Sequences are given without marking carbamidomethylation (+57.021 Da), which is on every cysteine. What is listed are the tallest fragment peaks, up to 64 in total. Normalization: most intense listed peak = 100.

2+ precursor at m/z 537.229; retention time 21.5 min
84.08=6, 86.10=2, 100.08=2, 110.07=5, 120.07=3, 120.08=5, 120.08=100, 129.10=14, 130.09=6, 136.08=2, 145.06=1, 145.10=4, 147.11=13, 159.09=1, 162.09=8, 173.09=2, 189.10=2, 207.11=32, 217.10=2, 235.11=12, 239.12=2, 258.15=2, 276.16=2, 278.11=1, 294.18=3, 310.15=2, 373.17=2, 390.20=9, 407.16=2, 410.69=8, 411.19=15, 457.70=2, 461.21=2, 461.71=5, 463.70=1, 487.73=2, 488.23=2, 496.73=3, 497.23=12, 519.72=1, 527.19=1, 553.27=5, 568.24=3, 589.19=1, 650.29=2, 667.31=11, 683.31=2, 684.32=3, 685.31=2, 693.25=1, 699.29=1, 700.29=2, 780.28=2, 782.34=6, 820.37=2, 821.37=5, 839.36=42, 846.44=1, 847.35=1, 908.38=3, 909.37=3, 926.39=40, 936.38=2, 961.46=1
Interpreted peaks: 147.11 (y1 +K) | 276.16 (y2 +E) | 390.20 (y3 +N) | 553.27 (y4 +Y) | 667.31 (y5 +N) | 782.34 (y6 +D) | 839.36 (y7 +G) | 926.39 (y8 +S) | 463.70 (y8^2+) | 235.11 (b2 +FS) | 407.16 (b4 +GD) | 129.10 (y1-18) | 130.09 (y1-17) | 258.15 (y2-18) | 373.17 (y3-17) | 650.29 (y5-17) | 908.38 (y8-18) | 909.37 (y8-17) | 217.10 (b2-18) | 207.11 (a2) | 145.06 (int. SG) | 278.11 (int. NY) | 84.08 (imm. K-17) | 120.08 (imm. F) | 136.08 (imm. Y)
Proposed peptides:
1. FSGDNYNEK [very high]
Modifications: none
Elemental formula: C46H64N12O18
Share of listed intensity explained: 72%
Cleavages seen: 8 of 8
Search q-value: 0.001
Precursor neutral mass: 1072.443 Da
Cleavage: one end was not made by the enzyme

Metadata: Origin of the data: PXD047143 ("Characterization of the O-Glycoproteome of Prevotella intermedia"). The sample was taken from Prevotella intermedia ATCC 25611 = DSM 20706. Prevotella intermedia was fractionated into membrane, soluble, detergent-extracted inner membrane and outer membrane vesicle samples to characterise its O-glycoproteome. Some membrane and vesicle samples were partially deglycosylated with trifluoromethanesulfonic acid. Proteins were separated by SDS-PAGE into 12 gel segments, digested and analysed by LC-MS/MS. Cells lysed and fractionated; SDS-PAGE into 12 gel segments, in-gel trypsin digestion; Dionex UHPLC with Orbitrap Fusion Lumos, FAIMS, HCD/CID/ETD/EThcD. The sample: strain: ATCC 25611. The protease here was trypsin. Recorded on Orbitrap Fusion Lumos.